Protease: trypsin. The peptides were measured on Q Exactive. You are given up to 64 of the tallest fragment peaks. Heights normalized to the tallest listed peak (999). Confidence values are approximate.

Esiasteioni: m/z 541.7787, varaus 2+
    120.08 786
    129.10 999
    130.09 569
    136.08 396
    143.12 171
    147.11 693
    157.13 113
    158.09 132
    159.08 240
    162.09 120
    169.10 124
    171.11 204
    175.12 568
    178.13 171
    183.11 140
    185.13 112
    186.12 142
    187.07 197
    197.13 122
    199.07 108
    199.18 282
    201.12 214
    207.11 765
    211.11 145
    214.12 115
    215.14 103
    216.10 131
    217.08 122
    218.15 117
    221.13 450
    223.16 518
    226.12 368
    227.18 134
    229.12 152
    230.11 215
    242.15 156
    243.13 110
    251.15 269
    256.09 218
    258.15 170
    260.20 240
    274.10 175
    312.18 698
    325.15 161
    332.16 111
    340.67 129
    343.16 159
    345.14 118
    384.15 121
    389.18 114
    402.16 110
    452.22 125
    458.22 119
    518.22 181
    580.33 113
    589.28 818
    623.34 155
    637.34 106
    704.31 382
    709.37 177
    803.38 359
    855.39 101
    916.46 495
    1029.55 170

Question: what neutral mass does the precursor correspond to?
(m/z − 1.00728) × 2 = 1081.543 Da.

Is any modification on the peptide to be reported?
No modification to report.

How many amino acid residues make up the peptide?
9 amino acid residues.

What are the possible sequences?
SFPQYELAK [confident, 99%]

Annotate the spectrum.
- 129.10: y1-H2O
- 120.08: immonium F
- 207.11: a2
- 147.11: y1
- 130.09: y1-NH3
- 136.08: immonium Y
- 201.12: y2-NH3
- 518.22: int(PQYE)
- 623.34: y5
- 218.15: y2
- 389.18: int(PQY)

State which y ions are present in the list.
y1, y2 and y5.

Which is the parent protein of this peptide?
L-methionine gamma-lyase (megL, Q73KL7), residues 298 to 306.

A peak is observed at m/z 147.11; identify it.
m/z 147.11 is due to y1, that is, the last residue (K), charge 1+.